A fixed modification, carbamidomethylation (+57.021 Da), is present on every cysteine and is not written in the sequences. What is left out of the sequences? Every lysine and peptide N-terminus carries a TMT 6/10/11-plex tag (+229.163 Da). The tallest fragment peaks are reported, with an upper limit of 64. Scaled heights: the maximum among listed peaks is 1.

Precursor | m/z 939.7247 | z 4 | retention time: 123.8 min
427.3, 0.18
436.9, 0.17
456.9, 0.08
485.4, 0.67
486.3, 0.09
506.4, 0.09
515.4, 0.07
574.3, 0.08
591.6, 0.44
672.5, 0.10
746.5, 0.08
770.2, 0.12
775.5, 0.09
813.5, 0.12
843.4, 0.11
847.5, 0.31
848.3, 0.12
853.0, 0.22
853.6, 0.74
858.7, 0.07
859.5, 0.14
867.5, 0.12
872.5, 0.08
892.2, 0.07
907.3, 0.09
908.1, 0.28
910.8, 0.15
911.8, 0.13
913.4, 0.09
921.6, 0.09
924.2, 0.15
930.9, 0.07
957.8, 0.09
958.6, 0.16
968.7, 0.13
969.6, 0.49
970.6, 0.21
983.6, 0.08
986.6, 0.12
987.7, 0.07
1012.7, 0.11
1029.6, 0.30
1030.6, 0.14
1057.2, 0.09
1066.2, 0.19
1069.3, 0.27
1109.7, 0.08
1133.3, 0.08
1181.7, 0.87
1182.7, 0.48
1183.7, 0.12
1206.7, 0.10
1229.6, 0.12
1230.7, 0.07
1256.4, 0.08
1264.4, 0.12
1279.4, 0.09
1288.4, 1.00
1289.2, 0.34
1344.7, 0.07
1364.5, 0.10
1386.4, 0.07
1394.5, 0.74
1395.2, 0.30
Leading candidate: GAQGEGNSVSLDFQNSYM(ox)SKPDPPPSQSK
Confidence: firm, 99%
Mods: oxidation on M18
Precursor error: -0.5 ppm
From protein: Tight junction protein 1 (Tjp1, P39447)
Protein positions: 1451-1479
Species: Mus musculus
Observed mass: 3754.870 Da
Peak identities:
y6²⁺	436.9
y7²⁺	485.4
y3-NH3	574.3
y3 or y9²⁺	591.6
b5	672.5
b13²⁺	746.5
y10²⁺	770.2
y5	775.5
y11²⁺	813.5
b7	843.4
b15-H2O²⁺	858.7
b15²⁺	867.5
y6	872.5
b8-NH3	913.4
y13²⁺	968.7
y7	969.6
y7 13C	970.6
b17-H2O²⁺	983.6
b9	1029.6
b9 13C	1030.6
b18-H2O²⁺	1057.2
b18²⁺	1066.2
y15²⁺	1069.3
b19²⁺	1109.7
y16²⁺	1133.3
y9	1181.7
y9 13C	1182.7
y17²⁺	1206.7
b11	1229.6
b11 13C	1230.7
y18²⁺	1264.4
b20-H2O²⁺	1279.4
b20²⁺	1288.4
b12	1344.7
y20²⁺	1364.5
b22²⁺	1394.5

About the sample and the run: The analysed material came from Mus musculus. The peptides come from proteins digested with trypsin. MS2 spectra: CID, acquired on Orbitrap Fusion Lumos. Fragment tolerance: 0.5 m/z.